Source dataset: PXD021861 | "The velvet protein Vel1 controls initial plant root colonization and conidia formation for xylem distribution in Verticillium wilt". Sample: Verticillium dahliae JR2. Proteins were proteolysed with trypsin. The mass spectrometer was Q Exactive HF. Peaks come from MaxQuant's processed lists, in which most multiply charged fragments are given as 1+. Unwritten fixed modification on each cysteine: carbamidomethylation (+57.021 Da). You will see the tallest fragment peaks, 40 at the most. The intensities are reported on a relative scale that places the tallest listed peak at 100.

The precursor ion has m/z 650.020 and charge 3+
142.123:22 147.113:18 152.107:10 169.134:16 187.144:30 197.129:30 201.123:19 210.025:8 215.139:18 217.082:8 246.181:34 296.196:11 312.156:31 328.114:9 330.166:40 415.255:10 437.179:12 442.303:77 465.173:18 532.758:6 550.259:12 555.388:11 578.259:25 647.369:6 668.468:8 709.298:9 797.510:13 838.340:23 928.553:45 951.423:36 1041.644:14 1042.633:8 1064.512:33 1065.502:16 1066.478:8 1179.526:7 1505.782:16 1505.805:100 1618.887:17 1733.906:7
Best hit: LTDIPDDHLMEILPVVK
Chance of being right: 99%
Next best: none
Formula: C88H146N20O27S; Matched intensity: 69%; Cleavages seen: 12 of 16; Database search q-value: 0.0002; From protein: Adenosine 5'-monophosphoramidase HNT1 (BJF96_g9035, A0A2J8F976)
Fragment annotation:
mz,ion
147.113,y1
187.144,a2
197.129,b2-H2O
215.139,b2
217.082,internal TD
246.181,y2
296.196,internal PVV
312.156,b3-H2O
328.114,internal PDD
330.166,b3
442.303,y4
465.173,internal PDDH
555.388,y5
578.259,internal PDDHL
647.369,y11++
668.468,y6
709.298,internal PDDHLM
797.510,y7
928.553,y8
1041.644,y9
1505.805,y13
1618.887,y14
1733.906,y15